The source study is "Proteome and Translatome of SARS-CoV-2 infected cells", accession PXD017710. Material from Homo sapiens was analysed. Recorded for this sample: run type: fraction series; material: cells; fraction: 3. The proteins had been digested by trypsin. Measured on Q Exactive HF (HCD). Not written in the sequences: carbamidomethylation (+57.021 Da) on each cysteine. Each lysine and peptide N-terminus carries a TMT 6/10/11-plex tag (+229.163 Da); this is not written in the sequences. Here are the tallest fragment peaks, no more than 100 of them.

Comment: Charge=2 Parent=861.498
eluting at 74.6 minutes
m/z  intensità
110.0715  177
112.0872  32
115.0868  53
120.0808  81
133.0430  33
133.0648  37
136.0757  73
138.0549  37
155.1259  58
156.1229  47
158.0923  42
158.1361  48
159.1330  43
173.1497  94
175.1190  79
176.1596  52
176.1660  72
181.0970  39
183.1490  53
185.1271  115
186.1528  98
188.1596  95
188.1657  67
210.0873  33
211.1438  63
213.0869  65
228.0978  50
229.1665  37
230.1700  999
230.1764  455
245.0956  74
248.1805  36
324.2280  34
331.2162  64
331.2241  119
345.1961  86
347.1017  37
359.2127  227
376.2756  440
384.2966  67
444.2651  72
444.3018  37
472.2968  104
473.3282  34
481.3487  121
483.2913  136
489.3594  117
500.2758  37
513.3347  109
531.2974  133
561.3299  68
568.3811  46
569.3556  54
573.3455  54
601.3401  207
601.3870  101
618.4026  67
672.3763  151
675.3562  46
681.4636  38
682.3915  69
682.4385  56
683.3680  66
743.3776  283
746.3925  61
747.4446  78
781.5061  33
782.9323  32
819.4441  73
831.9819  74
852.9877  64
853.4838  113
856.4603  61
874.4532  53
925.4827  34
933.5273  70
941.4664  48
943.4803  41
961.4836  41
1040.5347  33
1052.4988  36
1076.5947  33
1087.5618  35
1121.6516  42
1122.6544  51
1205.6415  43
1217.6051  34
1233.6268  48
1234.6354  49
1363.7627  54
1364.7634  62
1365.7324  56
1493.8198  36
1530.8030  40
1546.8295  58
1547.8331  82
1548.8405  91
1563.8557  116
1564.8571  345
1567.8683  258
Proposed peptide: ELEAFREELK
Probability: 99%
Mods: only the fixed ones; Explained intensity: 36%; Backbone bonds with an ion: 9 of 9; Source protein: Alpha-2-macroglobulin receptor-associated protein (LRPAP1, P30533); Location: 273-282; Precursor neutral mass: 1720.981 Da
Matched peaks: 112.0872 [immonium R-NH3]; 120.0808 [immonium F]; 230.1700 [tag ion]; 331.2162 [a1+]; 359.2127 [b1+]; 376.2756 [y1+]; 444.3018 [a2+]; 472.2968 [b2+]; 489.3594 [y2+]; 561.3299 [y7++]; 573.3455 [a3+]; 601.3401 [b3+]; 618.4026 [y3+]; 672.3763 [b4+]; 682.3915 [y9++]; 747.4446 [y4+]; 819.4441 [b5+]; 852.9877 [prec-NH3++]; 853.4838 [prec-NH3++ iso1]; 1087.5618 [b7-NH3+]; 1121.6516 [y7+]; 1122.6544 [y7+ iso1]; 1205.6415 [a8+]; 1233.6268 [b8+]; 1234.6354 [b8+ iso1]